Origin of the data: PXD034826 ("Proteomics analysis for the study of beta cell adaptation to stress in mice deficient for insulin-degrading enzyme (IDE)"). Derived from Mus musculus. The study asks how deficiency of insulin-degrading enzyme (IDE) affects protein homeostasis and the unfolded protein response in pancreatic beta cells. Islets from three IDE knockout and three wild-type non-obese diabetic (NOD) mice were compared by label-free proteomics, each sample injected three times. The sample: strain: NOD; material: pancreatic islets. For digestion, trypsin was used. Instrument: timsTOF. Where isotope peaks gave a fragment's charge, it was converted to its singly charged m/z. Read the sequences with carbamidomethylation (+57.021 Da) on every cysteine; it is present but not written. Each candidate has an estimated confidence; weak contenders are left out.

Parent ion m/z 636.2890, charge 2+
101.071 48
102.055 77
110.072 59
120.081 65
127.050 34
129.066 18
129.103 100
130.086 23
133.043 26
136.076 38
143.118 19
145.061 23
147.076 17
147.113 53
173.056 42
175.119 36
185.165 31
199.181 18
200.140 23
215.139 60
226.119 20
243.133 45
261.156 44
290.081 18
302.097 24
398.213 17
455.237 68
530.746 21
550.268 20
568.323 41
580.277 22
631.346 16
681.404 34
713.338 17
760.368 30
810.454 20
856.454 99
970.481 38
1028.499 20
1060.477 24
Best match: GDECELLGHNK
Match confidence: 99%
Modifications: only the fixed ones; Molecular formula: C51H82N16O20S; Precursor mass error: +1.8 ppm; Share of listed intensity explained: 49%; Bonds covered: 9 of 10; Source protein: Elongation factor Tu, mitochondrial (Tufm, Q8BFR5); Precursor neutral mass: 1270.563 Da; Residues the ladder does not order: G1-D2
Fragment assignments:
101.071 48 unassigned
102.055 77 E immonium
110.072 59 H immonium
120.081 65 unassigned
127.050 34 unassigned
129.066 18 unassigned
129.103 100 y1-H2O
130.086 23 y1-NH3
133.043 26 C(cam) immonium
136.076 38 unassigned
143.118 19 unassigned
145.061 23 a2
147.076 17 unassigned
147.113 53 y1
173.056 42 b2
175.119 36 unassigned
185.165 31 unassigned
199.181 18 unassigned
200.140 23 unassigned
215.139 60 unassigned
226.119 20 unassigned
243.133 45 unassigned
261.156 44 y2
290.081 18 unassigned
302.097 24 b3
398.213 17 y3
455.237 68 y4
530.746 21 unassigned
550.268 20 y9++
568.323 41 y5
580.277 22 unassigned
631.346 16 unassigned
681.404 34 y6
713.338 17 unassigned
760.368 30 unassigned
810.454 20 y7
856.454 99 unassigned
970.481 38 y8
1028.499 20 unassigned
1060.477 24 unassigned